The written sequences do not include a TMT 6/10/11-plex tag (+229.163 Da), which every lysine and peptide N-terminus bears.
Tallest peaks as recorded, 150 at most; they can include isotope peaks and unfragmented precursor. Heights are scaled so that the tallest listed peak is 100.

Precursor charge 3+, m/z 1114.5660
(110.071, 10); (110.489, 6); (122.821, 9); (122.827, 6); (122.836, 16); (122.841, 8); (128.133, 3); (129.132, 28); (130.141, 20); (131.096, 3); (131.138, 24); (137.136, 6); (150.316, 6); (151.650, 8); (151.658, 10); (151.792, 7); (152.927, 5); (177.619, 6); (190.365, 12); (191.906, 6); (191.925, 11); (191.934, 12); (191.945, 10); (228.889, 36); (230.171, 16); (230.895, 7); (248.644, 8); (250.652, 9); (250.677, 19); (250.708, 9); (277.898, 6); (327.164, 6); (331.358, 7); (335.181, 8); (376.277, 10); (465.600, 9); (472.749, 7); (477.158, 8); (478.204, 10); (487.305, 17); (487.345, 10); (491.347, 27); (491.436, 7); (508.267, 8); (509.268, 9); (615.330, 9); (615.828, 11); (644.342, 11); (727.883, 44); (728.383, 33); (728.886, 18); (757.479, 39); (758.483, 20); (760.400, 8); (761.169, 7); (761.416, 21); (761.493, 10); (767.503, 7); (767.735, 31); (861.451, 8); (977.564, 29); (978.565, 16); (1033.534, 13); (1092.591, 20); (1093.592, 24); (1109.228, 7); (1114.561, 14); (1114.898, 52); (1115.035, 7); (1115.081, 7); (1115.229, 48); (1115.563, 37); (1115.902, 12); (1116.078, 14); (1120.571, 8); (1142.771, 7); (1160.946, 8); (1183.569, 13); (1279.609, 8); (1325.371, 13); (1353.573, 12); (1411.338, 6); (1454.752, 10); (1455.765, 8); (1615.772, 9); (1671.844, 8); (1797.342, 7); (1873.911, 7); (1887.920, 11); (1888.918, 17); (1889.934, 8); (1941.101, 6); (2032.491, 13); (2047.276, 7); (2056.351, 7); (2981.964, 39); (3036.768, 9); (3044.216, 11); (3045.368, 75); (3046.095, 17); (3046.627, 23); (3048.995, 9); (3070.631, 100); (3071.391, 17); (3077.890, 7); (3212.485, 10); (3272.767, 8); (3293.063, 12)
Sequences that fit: {"TEQTATTASASFTFVDPAGHN[+0.9840]GYPGNLK": "highly likely, 90%"}
PTMs: deamidation on N21 | Bond coverage: 10 of 27 | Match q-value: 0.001 | Order not fixed by the main ion series: T1-A5, T7-A8, A10-D16, P17-G19, G22-Y23, P24-L27
Annotation: y1 at 376.277 | y5 at 757.479 | y7 at 977.564 | y8 at 1092.591 | y9++ at 615.330 | y12 at 1454.752 | y12++ at 727.883 | b5 at 760.400 | b6 at 861.451 | b8 at 1033.534 | b9 at 1120.571 | b16 at 1887.920 | precursor+++ at 1114.561 | imm. H at 110.071 | whole tag at 230.171 | reporter at 128.133 | reporter at 129.132 | reporter at 130.141 | reporter at 131.138 | y9++ 13C at 615.828 | y12++ 13C at 728.383 | y12++ 13C2 at 728.886 | y5 13C at 758.483 | y7 13C at 978.565 | y8 13C at 1093.592 | y12 13C at 1455.765 | b16 13C at 1888.918 | b16 13C2 at 1889.934

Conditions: Derived from Lacticaseibacillus rhamnosus. Conditions of this sample: strain: BS-Pro-8 (KCTC 15876BP); material: bacterial vesicles (extracellular vesicles and cell-derived vesicles, pooled); method: TMT 6-plex, nano-LC C18, Orbitrap Exploris 480; tmt channels: extracellular vesicles and cell-derived vesicles. Digestion was done with trypsin. Which fragmentation method? HCD.